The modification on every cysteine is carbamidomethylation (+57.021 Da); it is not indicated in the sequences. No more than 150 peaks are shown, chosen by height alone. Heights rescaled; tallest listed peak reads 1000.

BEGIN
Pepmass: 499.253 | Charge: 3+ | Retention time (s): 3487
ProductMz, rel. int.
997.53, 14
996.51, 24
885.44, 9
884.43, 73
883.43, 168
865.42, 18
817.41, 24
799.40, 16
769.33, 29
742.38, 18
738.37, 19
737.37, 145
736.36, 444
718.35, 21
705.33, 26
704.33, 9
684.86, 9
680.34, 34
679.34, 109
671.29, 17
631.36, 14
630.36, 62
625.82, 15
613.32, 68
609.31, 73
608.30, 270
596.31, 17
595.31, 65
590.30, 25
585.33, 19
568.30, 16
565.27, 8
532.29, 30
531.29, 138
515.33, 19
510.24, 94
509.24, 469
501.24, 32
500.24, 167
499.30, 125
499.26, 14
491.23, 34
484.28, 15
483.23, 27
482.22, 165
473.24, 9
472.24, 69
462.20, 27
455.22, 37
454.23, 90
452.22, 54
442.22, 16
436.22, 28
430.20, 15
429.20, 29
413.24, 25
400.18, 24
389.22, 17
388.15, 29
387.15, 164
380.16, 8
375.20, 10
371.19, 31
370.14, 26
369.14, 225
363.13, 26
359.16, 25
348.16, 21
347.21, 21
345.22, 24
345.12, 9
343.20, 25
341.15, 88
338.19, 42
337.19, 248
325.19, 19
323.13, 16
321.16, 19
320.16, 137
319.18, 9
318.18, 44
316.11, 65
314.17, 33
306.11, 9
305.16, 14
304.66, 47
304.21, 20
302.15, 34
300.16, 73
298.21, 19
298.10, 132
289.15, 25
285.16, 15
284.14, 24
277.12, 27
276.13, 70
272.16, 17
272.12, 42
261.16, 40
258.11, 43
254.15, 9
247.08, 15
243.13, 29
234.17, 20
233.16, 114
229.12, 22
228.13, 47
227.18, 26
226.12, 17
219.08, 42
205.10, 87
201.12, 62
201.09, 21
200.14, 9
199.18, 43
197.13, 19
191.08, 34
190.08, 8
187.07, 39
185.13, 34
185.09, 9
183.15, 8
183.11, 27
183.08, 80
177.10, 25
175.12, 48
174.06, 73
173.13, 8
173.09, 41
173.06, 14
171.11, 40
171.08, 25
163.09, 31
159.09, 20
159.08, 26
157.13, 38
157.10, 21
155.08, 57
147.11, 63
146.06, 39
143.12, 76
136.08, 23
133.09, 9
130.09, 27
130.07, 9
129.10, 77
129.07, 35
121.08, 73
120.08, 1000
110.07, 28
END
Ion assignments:
y1+ +K: 147.11
y2+ +W[+3.9949]: 337.19
y3+ +D: 452.22
y4+ +G: 509.24
y5+ +V: 608.30
y5++: 304.66
y6+ +A: 679.34
y7+ +G: 736.36
y8+ +F: 883.43
y8++: 442.22
y9+ +L: 996.51
b2+ +EA: 201.09
b3+ +D: 316.11
b4+ +A: 387.15
b6+ +IL: 613.32
b8+ +FG: 817.41
y1-H2O+: 129.10
y1-NH3+: 130.09
y2-H2O+: 319.18
y2-NH3+: 320.16
y4-H2O+: 491.23
y5-H2O+: 590.30
y7-H2O+: 718.35
y8-H2O+: 865.42
b2-H2O+: 183.08
b3-H2O+: 298.10
b4-H2O+: 369.14
b5-H2O+: 482.22
b6-H2O+: 595.31
b7-H2O+: 742.38
b8-H2O+: 799.40
a2+: 173.09
a4+: 359.16
a6+: 585.33
internal GA: 129.07
internal AV-CO: 143.12
internal VG: 157.10
internal AI-CO: 157.13
internal AD-CO: 159.08
internal AV: 171.11
internal GD: 173.06
internal FG-CO: 177.10
internal AI: 185.13
internal AD: 187.07
internal IL-CO: 199.18
internal FG: 205.10
internal IL: 227.18
internal GAV: 228.13
internal LF-CO: 233.16
internal ADA: 258.11
internal LF: 261.16
internal VGD: 272.12
internal FGA: 276.13
internal GAVG: 285.16
internal AIL: 298.21
internal DAI: 300.16
internal DW[+3.9949]: 306.11
internal LFG: 318.18
internal GDW[+3.9949]: 363.13
internal ADAI: 371.19
internal FGAV: 375.20
internal LFGA: 389.22
internal DAIL: 413.24
internal VGDW[+3.9949]: 462.20
immonium F: 120.08
immonium W: 159.09
immonium F iso1: 121.08
internal LF-CO iso1: 234.17
y5++ iso1: 305.16
y2-NH3+ iso1: 321.16
y2+ iso1: 338.19
b4-H2O+ iso1: 370.14
b4+ iso1: 388.15
b5-H2O+ iso1: 483.23
y4+ iso1: 510.24
b6-H2O+ iso1: 596.31
y5+ iso1: 609.31
y6+ iso1: 680.34
y7+ iso1: 737.37
y7+ iso2: 738.37
y8+ iso1: 884.43
y8+ iso2: 885.44
y9+ iso1: 997.53
Top hit: EADAILFGAVGDW[+3.9949]K (90%)
Formula: C68H102N16O22; Explained intensity: 75%; Bonds covered: 12 of 13; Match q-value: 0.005; Neutral mass: 1494.737 Da

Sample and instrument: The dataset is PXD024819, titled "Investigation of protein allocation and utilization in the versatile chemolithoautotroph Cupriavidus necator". The sample derives from Cupriavidus necator H16. Recorded for this sample: strain: H16 (DSM 428); genome: GCA_000009285.2; material: whole cells; setting: chemostat steady state; medium: minimal medium, ammonium limitation (fructose carbon source); dilution rate: 0.25 per hour. Digestion enzyme: trypsin. Fragmentation: HCD; instrument: Q Exactive HF.